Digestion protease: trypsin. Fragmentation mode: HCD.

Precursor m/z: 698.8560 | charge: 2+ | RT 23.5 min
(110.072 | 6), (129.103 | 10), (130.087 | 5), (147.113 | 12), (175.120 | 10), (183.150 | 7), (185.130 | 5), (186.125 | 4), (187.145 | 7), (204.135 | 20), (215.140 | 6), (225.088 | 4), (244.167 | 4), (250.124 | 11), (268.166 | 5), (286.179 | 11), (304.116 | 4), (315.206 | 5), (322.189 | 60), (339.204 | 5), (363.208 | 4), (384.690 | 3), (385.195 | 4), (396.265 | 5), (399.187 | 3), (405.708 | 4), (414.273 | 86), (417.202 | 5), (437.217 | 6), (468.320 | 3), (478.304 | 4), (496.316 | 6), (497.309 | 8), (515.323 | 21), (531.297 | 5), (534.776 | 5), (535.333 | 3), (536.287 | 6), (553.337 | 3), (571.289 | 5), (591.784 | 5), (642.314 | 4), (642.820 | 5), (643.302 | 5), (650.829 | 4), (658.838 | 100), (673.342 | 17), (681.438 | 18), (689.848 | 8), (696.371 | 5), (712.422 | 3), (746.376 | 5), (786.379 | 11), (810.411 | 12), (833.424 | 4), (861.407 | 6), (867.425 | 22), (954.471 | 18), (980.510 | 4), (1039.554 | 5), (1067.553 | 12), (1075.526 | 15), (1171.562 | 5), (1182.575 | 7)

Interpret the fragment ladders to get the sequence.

A precursor at m/z 698.8560 with charge 2+ means a neutral mass of 1395.697 Da.

y ladder, read from the C-terminal end, beginning with water plus a proton (19.018):
y1 175.120: +156.102 = R
y2 322.189: +147.069 = F
y3 437.217: +115.028 = D
y4 536.287: +99.070 = V
y5 673.342: +137.055 = H
y6 810.411: +137.069 = H
y7 867.425: +57.014 = G
y8 980.510: +113.085 = L/I
y9 1067.553: +87.043 = S
y10 1182.575: +115.022 = D
Interval from the last y ion to the full peptide (MH+): 214.13 = a gap that may be L/I + T (this step gives no order)

Here is the b series, read from the N-terminus and starting from a proton (1.007):
b2 215.140: +214.133 = a gap that may be L/I + T (this step gives no order)
b4 417.202: +202.062 = a gap that may be A + M, or C + V, or D + S (this step gives no order)
b? 1075.526: +658.324 = an unread stretch
Last b -> MH+ - H2O (whole peptide): 303.17 = a gap that may be F + R (this step gives no order)

Combined: [214.133]DSLGHHVDFR. These steps give only the mass of each gap. I and L are not distinguished.

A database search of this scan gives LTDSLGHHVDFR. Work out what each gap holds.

The gap of 214.133 is LT, calculated 214.132.
Whole peptide: calculated 1395.690 Da, measured 1395.697.

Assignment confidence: 99%
Matched peaks:
110.07,imm H
175.12,y1
187.15,a2
215.14,b2
304.12,internal TDS
322.19,y2
399.19,b4-H2O
405.71,y6²⁺
417.20,b4
437.22,y3
536.29,y4
591.78,y10²⁺
642.31,y11²⁺
642.82,y11²⁺ M+1
673.34,y5
689.85,precursor-H2O²⁺
810.41,y6
867.43,y7
980.51,y8
1067.55,y9
1075.53,b10
1182.58,y10